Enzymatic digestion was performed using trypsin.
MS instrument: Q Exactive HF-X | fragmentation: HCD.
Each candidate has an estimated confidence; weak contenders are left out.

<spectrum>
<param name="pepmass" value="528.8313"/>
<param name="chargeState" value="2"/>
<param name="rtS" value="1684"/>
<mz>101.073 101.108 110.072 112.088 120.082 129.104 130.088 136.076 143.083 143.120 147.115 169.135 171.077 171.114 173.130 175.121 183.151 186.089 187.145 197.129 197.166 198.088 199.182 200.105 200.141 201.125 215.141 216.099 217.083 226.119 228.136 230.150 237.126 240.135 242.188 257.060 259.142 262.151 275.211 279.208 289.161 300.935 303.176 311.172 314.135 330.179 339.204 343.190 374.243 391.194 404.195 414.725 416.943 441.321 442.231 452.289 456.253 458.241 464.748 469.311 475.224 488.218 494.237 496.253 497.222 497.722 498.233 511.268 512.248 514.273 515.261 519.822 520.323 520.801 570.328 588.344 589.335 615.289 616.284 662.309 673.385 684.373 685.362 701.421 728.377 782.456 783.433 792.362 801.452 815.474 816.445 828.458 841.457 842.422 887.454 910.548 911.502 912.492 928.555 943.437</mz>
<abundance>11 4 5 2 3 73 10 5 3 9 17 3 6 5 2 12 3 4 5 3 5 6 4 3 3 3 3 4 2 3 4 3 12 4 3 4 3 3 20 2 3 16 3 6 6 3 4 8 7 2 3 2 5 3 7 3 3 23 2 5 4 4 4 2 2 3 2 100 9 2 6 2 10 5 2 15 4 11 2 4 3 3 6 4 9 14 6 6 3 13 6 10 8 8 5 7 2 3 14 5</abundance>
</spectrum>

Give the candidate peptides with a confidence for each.
KLNLPTDKK
Match confidence: secure

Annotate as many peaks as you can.
y1 (147.115) | y2 (275.211) | y5 (588.344) | y6 (701.421) | y7 (815.474) | y8 (928.555) | b2 (242.188) | b4 (469.311) | b7 (782.456) | b8 (910.548) | y1-18 (129.104) | y1-17 (130.088) | y5-18 (570.328) | b3-17 (339.204) | b4-17 (452.289) | a1 (101.108) | a4 (441.321) | prec-18^2+ (519.822) | prec-17^2+ (520.323)

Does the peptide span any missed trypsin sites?
2 missed, following K1 and K8.

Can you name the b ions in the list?
b2, b4, b7 and b8.